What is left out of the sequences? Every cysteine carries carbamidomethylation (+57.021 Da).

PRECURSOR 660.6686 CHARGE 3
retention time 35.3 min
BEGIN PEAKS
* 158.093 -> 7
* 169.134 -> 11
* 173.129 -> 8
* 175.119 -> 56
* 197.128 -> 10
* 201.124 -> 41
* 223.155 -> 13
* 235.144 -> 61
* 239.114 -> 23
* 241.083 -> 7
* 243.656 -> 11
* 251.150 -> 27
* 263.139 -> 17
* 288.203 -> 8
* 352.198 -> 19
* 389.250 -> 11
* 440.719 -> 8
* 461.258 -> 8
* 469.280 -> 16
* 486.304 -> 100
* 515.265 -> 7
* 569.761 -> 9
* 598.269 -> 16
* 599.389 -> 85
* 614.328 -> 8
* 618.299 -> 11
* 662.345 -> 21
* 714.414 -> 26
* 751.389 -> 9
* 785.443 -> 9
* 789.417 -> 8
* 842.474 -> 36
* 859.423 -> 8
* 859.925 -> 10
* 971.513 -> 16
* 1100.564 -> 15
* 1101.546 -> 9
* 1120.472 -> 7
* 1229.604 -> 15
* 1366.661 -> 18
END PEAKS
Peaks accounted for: 175.119 -> y(1), 288.203 -> y(2), 389.250 -> y(3), 486.304 -> y(4), 243.656 -> y(4)^2+, 599.389 -> y(5), 714.414 -> y(6), 785.443 -> y(7), 842.474 -> y(8), 971.513 -> y(9), 1100.564 -> y(10), 1229.604 -> y(11), 1366.661 -> y(12), 859.423 -> y(15)^2+, 263.139 -> b(2), 614.328 -> b(5), 751.389 -> b(6), 440.719 -> b(7)^2+, 569.761 -> b(9)^2+, 598.269 -> b(10)^2+, 158.093 -> y(1)-17, 469.280 -> y(4)-17, 235.144 -> a(2), 223.155 -> HL-28 internal, 239.114 -> TH internal, 251.150 -> HL internal, 352.198 -> THL internal, 515.265 -> YTHL internal, 859.925 -> y(15)^2+ 13C
Potential peptides:
#1 VYTHLHEEEGADLPTIR (high, 99%)
Modifications: none
Formula: C87H134N24O29
Protein: YbjN domain-containing protein (OGH68_19580, A0ABY6I9Q7)
Species: Streptomyces peucetius
Order not fixed by the main ion series: V1-Y2, T3-L5

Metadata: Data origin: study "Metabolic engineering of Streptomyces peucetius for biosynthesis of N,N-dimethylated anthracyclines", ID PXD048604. This one is from Streptomyces peucetius subsp. caesius. The protein sample was treated with trypsin for digestion. Instrument and fragmentation method: Q Exactive HF, HCD.